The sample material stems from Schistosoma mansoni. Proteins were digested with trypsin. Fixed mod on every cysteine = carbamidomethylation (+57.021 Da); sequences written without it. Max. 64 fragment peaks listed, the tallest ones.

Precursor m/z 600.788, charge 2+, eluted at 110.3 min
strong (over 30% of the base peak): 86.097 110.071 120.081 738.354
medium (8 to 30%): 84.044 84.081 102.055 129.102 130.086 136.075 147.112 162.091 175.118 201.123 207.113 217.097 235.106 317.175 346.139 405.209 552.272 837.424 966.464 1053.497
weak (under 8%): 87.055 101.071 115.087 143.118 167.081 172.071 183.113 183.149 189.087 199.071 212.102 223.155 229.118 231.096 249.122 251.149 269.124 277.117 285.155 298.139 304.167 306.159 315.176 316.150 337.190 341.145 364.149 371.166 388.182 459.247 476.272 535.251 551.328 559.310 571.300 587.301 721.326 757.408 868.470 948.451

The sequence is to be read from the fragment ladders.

Precursor m/z = 600.788, charge = 2+, neutral mass = 1199.561 Da.

y ions in order from the C-terminus, measured from water plus a proton (19.018):
y1 175.118: +156.100 = R
y3 405.209: +230.091 = possibly E + T, or M + V (order not shown)
y4 552.272: +147.063 = F
y5 738.354: +186.082 = W
y6 837.424: +99.070 = V
y7 966.464: +129.040 = E
y8 1053.497: +87.033 = S
Gap from the last y ion to MH+: 147.07 = F

b series from the N-terminal end, starting value H+ (1.007):
b2 235.106: +234.099 = possibly A + Y, or F + S, or H + P (order not shown)
b3 364.149: +129.043 = E

What the steps support is FSEVWF[230.091 Da]R; they leave the rest open.

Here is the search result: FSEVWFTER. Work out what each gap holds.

TE weighs 230.090, for the gap of 230.091.
Whole peptide: calculated 1199.561 Da, measured 1199.561.

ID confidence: 0.99
Matched peaks: [(84.044, "imm(E-H2O)"), (102.055, "imm(E)"), (120.081, "imm(F)"), (175.118, "y1"), (201.123, "EV-CO internal"), (207.113, "a2"), (217.097, "b2-H2O"), (229.118, "EV internal"), (231.096, "TE internal"), (235.106, "b2"), (249.122, "FT internal"), (298.139, "SEV-H2O internal"), (316.150, "SEV internal"), (346.139, "b3-H2O"), (364.149, "b3"), (388.182, "y3-NH3"), (405.209, "y3"), (535.251, "y4-NH3"), (552.272, "y4"), (721.326, "y5-NH3"), (738.354, "y5"), (837.424, "y6"), (948.451, "y7-H2O"), (966.464, "y7"), (1053.497, "y8")]